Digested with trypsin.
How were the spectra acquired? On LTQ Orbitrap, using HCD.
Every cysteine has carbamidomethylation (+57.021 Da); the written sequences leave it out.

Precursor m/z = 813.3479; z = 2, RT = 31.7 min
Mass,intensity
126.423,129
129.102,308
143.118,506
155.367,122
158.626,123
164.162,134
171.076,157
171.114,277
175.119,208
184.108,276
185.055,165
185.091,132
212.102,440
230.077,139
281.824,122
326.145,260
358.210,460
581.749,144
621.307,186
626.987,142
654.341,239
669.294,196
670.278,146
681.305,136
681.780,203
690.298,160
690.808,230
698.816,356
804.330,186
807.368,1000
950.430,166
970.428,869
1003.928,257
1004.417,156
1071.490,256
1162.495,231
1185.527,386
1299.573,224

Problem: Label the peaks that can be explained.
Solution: 175.119 (y1) | 621.307 (y5) | 807.368 (y7) | 970.428 (y8) | 1071.490 (y9) | 1185.527 (y10) | 1299.573 (y11) | 698.816 (y12^2+) | 230.077 (b2) | 690.298 (y12-NH3^2+) | 804.330 (precursor-H2O^2+) | 184.108 (int(NP-CO)) | 212.102 (int(NP))

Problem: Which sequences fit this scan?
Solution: DNPNNTYGEDVTMR
Conf.: 99%